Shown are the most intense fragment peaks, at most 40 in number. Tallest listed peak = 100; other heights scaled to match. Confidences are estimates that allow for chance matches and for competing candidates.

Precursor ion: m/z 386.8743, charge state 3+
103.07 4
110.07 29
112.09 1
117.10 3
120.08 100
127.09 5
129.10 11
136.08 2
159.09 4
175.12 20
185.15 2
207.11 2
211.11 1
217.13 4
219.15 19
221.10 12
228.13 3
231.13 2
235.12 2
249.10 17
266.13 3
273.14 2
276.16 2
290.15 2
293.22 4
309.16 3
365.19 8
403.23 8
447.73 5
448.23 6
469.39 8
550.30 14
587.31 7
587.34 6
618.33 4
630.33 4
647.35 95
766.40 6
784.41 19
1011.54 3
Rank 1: FVQHPFLDR, 99%
Mods: none | Chemical formula: C55H79N15O13 | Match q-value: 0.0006 | Measured neutral mass: 1157.601 Da
Fragment annotation: 120.08: imm. F; 647.35: y_5; 110.07: imm. H; 175.12: y_1; 784.41: y_6; 219.15: a_2; 550.30: y_4; 403.23: y_3; 365.19: internal-VQH; 448.23: y_7-NH3²⁺; 766.40: y_6-H2O; 447.73: y_7-H2O²⁺; 630.33: y_5-NH3; 266.13: internal-QH; 1011.54: y_8; 290.15: y_2; 235.12: internal-HP; 112.09: imm. R-NH3

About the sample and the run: Proteins were subjected to digestion with trypsin.